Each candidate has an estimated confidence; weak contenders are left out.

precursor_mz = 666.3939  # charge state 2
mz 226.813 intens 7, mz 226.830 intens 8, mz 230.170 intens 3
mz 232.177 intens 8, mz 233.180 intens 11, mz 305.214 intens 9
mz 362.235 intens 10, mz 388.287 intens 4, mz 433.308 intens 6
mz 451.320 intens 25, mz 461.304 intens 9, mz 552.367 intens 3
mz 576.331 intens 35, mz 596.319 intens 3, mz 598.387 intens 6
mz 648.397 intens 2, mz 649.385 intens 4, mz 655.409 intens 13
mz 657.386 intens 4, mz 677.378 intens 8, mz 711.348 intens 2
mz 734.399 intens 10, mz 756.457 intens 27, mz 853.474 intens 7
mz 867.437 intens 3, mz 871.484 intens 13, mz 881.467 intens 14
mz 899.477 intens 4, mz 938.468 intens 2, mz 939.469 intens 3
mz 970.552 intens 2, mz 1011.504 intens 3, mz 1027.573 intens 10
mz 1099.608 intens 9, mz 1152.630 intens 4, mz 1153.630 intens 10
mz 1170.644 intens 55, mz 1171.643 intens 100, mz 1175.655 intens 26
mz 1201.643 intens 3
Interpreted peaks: 576.331 is b3; 756.457 is y4; 451.320 is y1; 881.467 is b6; 871.484 is y5; 655.409 is y3; 734.399 is b5; 362.235 is b1; 461.304 is b2; 305.214 is intact tag; 677.378 is b4; 853.474 is y5-H2O; 598.387 is y2; 433.308 is a2; 649.385 is a4; 657.386 is parent-H2O++; 970.552 is y6
Peptide: [TMTpro]-GVDTGFK[TMTpro] (99%)
Mass error: -0.7 ppm | Share of listed intensity explained: 42% | Measured neutral mass: 1330.773 Da

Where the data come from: enzyme=trypsin. For these measurements the instrument was Orbitrap Fusion Lumos.